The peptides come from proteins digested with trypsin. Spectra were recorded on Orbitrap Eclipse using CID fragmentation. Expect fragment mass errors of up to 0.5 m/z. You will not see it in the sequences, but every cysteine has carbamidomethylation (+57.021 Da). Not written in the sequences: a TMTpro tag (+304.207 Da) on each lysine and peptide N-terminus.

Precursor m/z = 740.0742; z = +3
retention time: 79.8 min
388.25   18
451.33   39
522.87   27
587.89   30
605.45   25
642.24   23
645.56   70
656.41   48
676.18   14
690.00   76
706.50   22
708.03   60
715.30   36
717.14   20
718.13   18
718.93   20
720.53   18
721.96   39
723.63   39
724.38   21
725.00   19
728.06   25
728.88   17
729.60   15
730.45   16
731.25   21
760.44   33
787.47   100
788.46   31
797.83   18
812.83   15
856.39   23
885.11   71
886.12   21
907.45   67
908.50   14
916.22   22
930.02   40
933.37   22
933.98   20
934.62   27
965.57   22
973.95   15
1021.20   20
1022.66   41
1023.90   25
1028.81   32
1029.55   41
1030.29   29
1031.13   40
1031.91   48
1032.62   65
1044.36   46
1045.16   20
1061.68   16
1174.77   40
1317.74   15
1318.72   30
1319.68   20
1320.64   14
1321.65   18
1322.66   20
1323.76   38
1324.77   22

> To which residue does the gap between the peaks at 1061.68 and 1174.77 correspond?
Difference 113.09, in line with leucine or isoleucine (L/I) (residue mass 113.08).

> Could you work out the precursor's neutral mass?
Take the m/z, subtract 1.00728, multiply what remains by 3, and you get 2217.201 Da.

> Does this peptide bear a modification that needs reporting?
No, none to report.

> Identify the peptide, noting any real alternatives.
#1 RPYVIAGLHFDQEVNR | high

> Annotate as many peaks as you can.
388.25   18 y3
451.33   39 none
522.87   27 y8^2
587.89   30 b8^2
605.45   25 none
642.24   23 none
645.56   70 y5
656.41   48 b9^2
676.18   14 none
690.00   76 none
706.50   22 none
708.03   60 none
715.30   36 none
717.14   20 none
718.13   18 none
718.93   20 none
720.53   18 none
721.96   39 none
723.63   39 none
724.38   21 none
725.00   19 none
728.06   25 none
728.88   17 none
729.60   15 none
730.45   16 none
731.25   21 none
760.44   33 y6
787.47   100 b11^2
788.46   31 none
797.83   18 none
812.83   15 none
856.39   23 none
885.11   71 none
886.12   21 none
907.45   67 y7
908.50   14 y7 M+1
916.22   22 b13^2
930.02   40 none
933.37   22 none
933.98   20 none
934.62   27 none
965.57   22 b14^2
973.95   15 none
1021.20   20 none
1022.66   41 b15^2
1023.90   25 none
1028.81   32 none
1029.55   41 none
1030.29   29 none
1031.13   40 none
1031.91   48 none
1032.62   65 none
1044.36   46 none
1045.16   20 none
1061.68   16 b7
1174.77   40 b8
1317.74   15 none
1318.72   30 none
1319.68   20 none
1320.64   14 none
1321.65   18 none
1322.66   20 none
1323.76   38 none
1324.77   22 none

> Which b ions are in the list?
b7, b8, b9, b11, b13, b14 and b15.

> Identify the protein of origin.
Ethanolamine-phosphate cytidylyltransferase (Pcyt2, Q922E4), residues 260 to 275; it is shared, with other genes numbering 1.

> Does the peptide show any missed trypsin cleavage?
Missed cleavages: none.

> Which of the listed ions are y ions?
y3, y5, y6, y7 and y8.